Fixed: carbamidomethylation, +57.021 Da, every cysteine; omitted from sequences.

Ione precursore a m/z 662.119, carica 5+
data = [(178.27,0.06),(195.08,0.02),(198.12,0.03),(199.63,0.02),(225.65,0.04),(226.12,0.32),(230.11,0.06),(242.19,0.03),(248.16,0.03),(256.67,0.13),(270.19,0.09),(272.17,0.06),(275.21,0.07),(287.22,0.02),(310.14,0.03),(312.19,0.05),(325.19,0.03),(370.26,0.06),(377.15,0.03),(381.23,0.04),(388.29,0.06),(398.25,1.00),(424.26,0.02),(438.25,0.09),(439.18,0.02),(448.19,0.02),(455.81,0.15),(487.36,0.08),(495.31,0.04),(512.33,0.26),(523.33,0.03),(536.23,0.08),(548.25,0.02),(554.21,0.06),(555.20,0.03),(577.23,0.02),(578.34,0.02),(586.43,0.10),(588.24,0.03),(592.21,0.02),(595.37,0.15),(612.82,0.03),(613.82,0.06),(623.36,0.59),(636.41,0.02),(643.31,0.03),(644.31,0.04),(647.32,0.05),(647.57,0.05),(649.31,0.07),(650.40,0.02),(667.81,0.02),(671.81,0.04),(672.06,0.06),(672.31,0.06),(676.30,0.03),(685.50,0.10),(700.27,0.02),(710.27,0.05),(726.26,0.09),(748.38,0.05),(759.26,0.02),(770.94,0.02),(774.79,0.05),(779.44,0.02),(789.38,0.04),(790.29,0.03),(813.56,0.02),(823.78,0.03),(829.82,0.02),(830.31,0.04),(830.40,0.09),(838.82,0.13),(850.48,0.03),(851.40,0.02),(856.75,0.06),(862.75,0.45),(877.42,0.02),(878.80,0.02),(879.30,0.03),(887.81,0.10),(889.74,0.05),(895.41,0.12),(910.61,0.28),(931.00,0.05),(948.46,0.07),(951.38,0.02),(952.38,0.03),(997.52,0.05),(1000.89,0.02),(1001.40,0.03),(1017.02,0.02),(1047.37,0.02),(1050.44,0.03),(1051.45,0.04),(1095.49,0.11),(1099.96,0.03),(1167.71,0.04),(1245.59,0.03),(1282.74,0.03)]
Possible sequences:
1. RIQPQPPDEDGDHS[+79.9663]DKEDEQPQVVVLKK (0.99)
Mods: phosphorylation on S14; Chemical formula: C137H221N40O53P; Share of listed intensity explained: 52%
Peak labels:
- 275.21: y2 +KK
- 388.29: y3 +L
- 487.36: y4 +V
- 586.43: y5 +V
- 685.50: y6 +V
- 813.56: y7 +Q
- 910.61: y8 +P
- 455.81: y8^2+
- 1167.71: y10 +EQ
- 1282.74: y11 +D
- 895.41: y23^3+
- 270.19: b2 +RI
- 398.25: b3 +Q
- 199.63: b3^2+
- 495.31: b4 +P
- 248.16: b4^2+
- 623.36: b5 +Q
- 312.19: b5^2+
- 931.00: y16-98^2+
- 1017.02: y18-98^2+
- 381.23: b3-17
- 370.26: a3
- 595.37: a5
- 198.12: int(QP-28)
- 226.12: int(QP)
- 242.19: int(LK)
- 310.14: int(PPD)
- 325.19: int(PQV)
- 424.26: int(PQVV)
- 439.18: int(PPDE)
- 523.33: int(PQVVV)
- 554.21: int(PPDED)
- 636.41: int(PQVVVL)

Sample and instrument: The study's record names Saccharomyces cerevisiae and Homo sapiens. Conditions of this sample: extract: phosphopeptides (Fe(III)-IMAC enrichment). The instrument used was Orbitrap Fusion Lumos.